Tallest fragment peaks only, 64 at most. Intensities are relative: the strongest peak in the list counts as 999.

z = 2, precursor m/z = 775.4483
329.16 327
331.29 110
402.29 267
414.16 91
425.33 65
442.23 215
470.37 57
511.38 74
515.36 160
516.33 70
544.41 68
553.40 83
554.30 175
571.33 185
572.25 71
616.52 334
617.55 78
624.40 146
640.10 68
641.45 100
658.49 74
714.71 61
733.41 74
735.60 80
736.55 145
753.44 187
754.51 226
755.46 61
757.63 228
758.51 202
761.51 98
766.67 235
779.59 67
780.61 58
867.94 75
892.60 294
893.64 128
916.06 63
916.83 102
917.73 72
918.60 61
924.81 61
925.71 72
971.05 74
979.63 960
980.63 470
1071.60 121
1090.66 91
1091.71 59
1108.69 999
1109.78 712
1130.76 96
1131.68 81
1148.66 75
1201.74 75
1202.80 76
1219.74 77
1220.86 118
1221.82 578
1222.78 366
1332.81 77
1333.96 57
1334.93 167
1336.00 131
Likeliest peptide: TNLLESIYTLALAK
Confidence: 99%
Precursor error: +3.7 ppm
Intensity explained: 78%
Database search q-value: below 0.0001
Protein: DNA replication and repair protein RecF (recF, A6QD43)
Protein positions: 37-50
Protein's organism: Staphylococcus aureus
Stretches of unproven order: T1-N2, A13-K14
What each peak is:
329.16 b3
331.29 y3
402.29 y4
425.33 b4-NH3
442.23 b4
515.36 y5
516.33 y5 M+1
553.40 b5-H2O
554.30 b5-NH3
571.33 b5
572.25 b5 M+1
616.52 y6
617.55 y6 M+1
641.45 b6-NH3
658.49 b6
753.44 b7-H2O
754.51 b7-NH3
755.46 b7-NH3 M+1
761.51 y7-H2O
766.67 parent-H2O²⁺
779.59 y7
892.60 y8
893.64 y8 M+1
979.63 y9
980.63 y9 M+1
1090.66 y10-H2O
1108.69 y10
1109.78 y10 M+1
1148.66 b10
1201.74 b11-H2O
1202.80 b11-NH3
1219.74 b11
1221.82 y11
1222.78 y11 M+1
1332.81 b12
1333.96 b12 M+1
1334.93 y12
1336.00 y12 M+1

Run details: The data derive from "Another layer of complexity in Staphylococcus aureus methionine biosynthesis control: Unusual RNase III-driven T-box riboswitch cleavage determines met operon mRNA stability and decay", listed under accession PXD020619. The sample derives from Staphylococcus aureus subsp. aureus str. Newman. Conditions of this sample: strain: Newman; material: cells; medium: chemically defined medium without methionine; treatment: methionine addition after methionine deprivation; dose: 10 mM methionine; time: 240 min after methionine addition; method: Orbitrap Elite, label-free. The enzyme used for digestion was trypsin. Fragmentation mode: CID. Fragment m/z values are accurate only to about 0.5.